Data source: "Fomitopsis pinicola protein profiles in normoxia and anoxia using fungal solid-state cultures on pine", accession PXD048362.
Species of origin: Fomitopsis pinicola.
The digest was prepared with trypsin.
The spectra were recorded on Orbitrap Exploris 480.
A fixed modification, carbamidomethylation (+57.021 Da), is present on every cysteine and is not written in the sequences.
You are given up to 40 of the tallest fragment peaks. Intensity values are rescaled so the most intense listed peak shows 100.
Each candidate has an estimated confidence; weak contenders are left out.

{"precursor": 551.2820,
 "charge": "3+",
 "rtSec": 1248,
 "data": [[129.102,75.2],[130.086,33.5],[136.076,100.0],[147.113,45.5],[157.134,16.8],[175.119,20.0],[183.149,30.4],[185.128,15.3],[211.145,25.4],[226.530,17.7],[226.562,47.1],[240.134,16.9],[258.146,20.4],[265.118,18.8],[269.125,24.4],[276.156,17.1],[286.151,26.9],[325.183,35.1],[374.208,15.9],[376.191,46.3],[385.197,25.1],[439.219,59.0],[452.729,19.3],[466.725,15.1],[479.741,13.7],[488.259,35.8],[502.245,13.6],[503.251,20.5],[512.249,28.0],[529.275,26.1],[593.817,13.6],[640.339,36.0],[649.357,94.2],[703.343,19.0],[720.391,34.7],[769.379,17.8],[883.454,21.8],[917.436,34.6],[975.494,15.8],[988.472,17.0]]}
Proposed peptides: {"ERPEKEYAPIYEK": 0.99}
PTMs: none
Theoretical neutral mass: 1650.8253 Da
Precursor error: -0.7 ppm
Matched intensity: 71%
Cleavages seen: 9 of 12
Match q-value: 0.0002
Peak identities:
147.113  y1+
276.156  y2+
439.219  y3+
649.357  y5+
325.183  y5++
720.391  y6+
883.454  y7+
286.151  b2+
512.249  b4+
640.339  b5+
769.379  b6+
385.197  b6++
466.725  b7++
502.245  b8++
129.102  y1-H2O+
130.086  y1-NH3+
258.146  y2-H2O+
269.125  b2-NH3+
376.191  b6-H2O++
183.149  internal PI-CO
211.145  internal PI
374.208  internal PIY
503.251  internal PIYE
136.076  immonium Y